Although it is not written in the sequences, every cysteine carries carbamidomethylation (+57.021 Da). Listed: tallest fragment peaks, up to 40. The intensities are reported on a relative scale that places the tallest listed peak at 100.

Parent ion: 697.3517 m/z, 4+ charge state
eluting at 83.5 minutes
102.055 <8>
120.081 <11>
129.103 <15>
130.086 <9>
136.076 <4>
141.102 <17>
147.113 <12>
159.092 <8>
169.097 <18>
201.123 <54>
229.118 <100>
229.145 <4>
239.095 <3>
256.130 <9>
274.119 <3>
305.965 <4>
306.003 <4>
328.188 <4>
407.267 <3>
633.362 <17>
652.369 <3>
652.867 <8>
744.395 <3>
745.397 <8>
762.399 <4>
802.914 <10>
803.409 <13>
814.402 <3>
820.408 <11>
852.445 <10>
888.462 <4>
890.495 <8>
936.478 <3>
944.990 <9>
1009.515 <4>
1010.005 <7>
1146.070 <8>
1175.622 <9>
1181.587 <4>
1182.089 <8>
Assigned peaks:
* 147.113 = y(1)
* 407.267 = y(3)
* 633.362 = y(5)
* 762.399 = y(6)
* 890.495 = y(7)
* 1175.622 = y(10)
* 652.369 = y(11)²⁺
* 745.397 = y(13)²⁺
* 802.914 = y(14)²⁺
* 852.445 = y(15)²⁺
* 944.990 = y(17)²⁺
* 1009.515 = y(18)²⁺
* 1146.070 = y(20)²⁺
* 1181.587 = y(21)²⁺
* 820.408 = y(22)³⁺
* 229.118 = b(2)
* 328.188 = b(3)
* 129.103 = y(1)-H2O
* 130.086 = y(1)-NH3
* 744.395 = y(6)-H2O
* 936.478 = y(17)-NH3²⁺
* 201.123 = a(2)
* 141.102 = internal-PA-CO
* 169.097 = internal-PA
* 256.130 = internal-PAS
* 274.119 = internal-SW
* 102.055 = imm. E
* 120.081 = imm. F
* 159.092 = imm. W
* 803.409 = y(14)²⁺ 13C
* 1182.089 = y(21)²⁺ 13C
Interpretation: VEVPASWENAVDADKGEVKEPEFIK (99%)
Modified residues: none; Precursor error: -1.2 ppm; Bonds covered: 16 of 24; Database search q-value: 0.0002; Species: Clostridioides difficile; Order not shown by the fragments: V1-E2, S6-W7, N9-A10, A13-D14, G16-V18, P21-E22, F23-I24

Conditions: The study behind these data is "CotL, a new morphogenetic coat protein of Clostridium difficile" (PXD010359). This sample is of Clostridioides difficile 630 origin. Recorded for this sample: strain: 630; material: spores; extract: total spore proteins, urea 8 M. Proteins were digested with trypsin. Precursors were fragmented using HCD; instrument: Q Exactive HF.